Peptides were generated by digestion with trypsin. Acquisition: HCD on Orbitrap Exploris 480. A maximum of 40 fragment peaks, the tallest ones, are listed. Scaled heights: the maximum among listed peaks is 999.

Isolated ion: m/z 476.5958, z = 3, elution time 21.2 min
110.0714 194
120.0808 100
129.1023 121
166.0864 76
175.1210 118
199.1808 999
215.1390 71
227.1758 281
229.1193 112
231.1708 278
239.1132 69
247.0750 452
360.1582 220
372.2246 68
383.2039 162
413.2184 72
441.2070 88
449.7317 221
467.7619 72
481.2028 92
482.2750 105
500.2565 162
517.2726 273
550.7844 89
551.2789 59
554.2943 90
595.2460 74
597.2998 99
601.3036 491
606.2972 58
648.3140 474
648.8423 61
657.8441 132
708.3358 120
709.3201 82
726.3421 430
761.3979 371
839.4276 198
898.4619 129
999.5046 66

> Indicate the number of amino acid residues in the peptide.
Its length is 13 residues.

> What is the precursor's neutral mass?
1426.766 Da, the result of (m/z minus 1.00728) times 3.

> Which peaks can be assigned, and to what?
110.0714 is imm. H, 175.1210 is y1, 199.1808 is a2, 215.1390 is internal LT, 227.1758 is b2, 229.1193 is internal LD, 239.1132 is internal TH, 441.2070 is internal TTTH, 449.7317 is y8^2+, 500.2565 is y9^2+, 517.2726 is y5, 550.7844 is y10^2+, 601.3036 is y11^2+, 648.3140 is y6, 648.8423 is y12-18^2+, 657.8441 is y12^2+, 761.3979 is y7, 898.4619 is y8, 999.5046 is y9

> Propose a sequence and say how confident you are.
LLTTTHLMGGLDR
Conf.: 99%

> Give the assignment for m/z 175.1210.
The annotation at m/z 175.1210 is y1, which stands for the last residue (R), charge 1+.